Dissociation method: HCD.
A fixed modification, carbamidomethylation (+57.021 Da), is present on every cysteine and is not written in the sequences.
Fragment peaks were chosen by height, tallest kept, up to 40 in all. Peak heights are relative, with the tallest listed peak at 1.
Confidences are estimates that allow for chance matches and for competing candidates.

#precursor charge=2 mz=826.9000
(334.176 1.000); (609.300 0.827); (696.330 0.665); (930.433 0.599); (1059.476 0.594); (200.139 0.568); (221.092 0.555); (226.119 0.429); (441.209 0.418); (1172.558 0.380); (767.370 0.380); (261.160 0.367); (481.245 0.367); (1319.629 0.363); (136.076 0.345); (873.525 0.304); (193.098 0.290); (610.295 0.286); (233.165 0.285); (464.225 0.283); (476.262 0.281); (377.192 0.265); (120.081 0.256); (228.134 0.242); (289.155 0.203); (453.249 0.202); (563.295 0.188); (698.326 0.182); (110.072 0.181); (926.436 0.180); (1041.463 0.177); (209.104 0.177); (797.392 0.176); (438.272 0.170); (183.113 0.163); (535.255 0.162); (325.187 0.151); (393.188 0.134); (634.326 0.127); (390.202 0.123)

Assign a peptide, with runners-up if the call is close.
GYIFLEYASPAHAVD
How sure: confident, 99%

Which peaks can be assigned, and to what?
immonium H: 110.072
immonium F: 120.081
immonium Y: 136.076
a2: 193.098
internal AH: 209.104
b2: 221.092
internal IF-CO: 233.165
internal IF: 261.160
b3: 334.176
internal PAHA: 377.192
internal FLE: 390.202
internal SPAH: 393.188
y4: 441.209
a4: 453.249
internal PAHAV: 476.262
b4: 481.245
y6: 609.300
y7: 696.330
y8: 767.370
y9: 930.433
y10-H2O: 1041.463
y10: 1059.476
y11: 1172.558
y12: 1319.629

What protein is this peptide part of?
Eukaryotic translation initiation factor 3 subunit B (EIF3B, P55884), residues 231 to 245.

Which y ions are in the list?
y4, y6, y7, y8, y9, y10, y11 and y12.

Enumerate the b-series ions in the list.
b2, b3 and b4.

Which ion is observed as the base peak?
The ion at m/z 334.176 is b3, corresponding to the first 3 residues (GYI), charge 1+.